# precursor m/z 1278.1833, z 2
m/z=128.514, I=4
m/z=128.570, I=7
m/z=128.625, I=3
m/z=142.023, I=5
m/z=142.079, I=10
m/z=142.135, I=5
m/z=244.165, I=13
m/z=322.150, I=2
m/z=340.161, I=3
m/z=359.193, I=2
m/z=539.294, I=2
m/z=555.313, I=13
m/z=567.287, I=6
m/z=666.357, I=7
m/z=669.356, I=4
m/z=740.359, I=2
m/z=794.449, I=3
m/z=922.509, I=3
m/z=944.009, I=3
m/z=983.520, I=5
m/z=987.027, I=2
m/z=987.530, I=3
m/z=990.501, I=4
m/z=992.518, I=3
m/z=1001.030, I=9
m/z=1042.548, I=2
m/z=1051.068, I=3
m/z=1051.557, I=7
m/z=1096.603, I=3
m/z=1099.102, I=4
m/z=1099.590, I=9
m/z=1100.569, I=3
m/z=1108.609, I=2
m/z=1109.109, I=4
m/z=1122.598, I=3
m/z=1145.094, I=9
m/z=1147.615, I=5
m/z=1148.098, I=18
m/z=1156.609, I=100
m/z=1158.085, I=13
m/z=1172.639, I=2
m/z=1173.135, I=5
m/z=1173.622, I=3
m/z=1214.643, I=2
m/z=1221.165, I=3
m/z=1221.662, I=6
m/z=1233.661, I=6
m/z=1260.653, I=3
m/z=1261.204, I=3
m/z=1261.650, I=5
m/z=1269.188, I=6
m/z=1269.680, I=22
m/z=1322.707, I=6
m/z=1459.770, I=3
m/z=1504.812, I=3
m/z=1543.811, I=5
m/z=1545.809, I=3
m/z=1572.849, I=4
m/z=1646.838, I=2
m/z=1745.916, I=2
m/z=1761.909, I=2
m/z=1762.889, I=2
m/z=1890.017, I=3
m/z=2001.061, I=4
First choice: NPQGGIVKQEASIHISNLNPVDPK
Reliability: 50%
Also possible: NPQGGIVKQEASIHLSNLNPVDPK 50%
The sequence fits with Ile and with Leu.
Assigned peaks (top candidate): 1156.609: b22++, 1269.680: parent-NH3++, 1148.098: b22-NH3++, 244.165: y2, 555.313: y5, 1099.590: y21-H2O++, 1001.030: b19++, 666.357: b7, 1051.557: b10, 1269.188: parent-H2O++, 1233.661: y11, 1221.662: y23++ isotope, 567.287: b6, 1322.707: b13, 1147.615: b22-H2O++, 983.520: y9, 1173.135: y22++ isotope, 1572.849: b15, 1099.102: b21++, 669.356: y6, 2001.061: b19, 1109.109: y21++ isotope, 944.009: b18++, 1459.770: b14, 1221.165: y23++, 1122.598: b11, 1890.017: y17, 922.509: b9, 1096.603: y10, 992.518: b19-NH3++, 340.161: b3, 794.449: b8, 1504.812: y14, 359.193: y3, 539.294: a6, 1108.609: y21++, 1172.639: y22++, 322.150: b3-H2O, 1761.909: y16

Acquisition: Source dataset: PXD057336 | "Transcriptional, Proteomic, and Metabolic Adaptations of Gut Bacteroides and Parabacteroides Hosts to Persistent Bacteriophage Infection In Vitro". Protease used: trypsin. MS/MS on Orbitrap Exploris 480, fragmentation by HCD.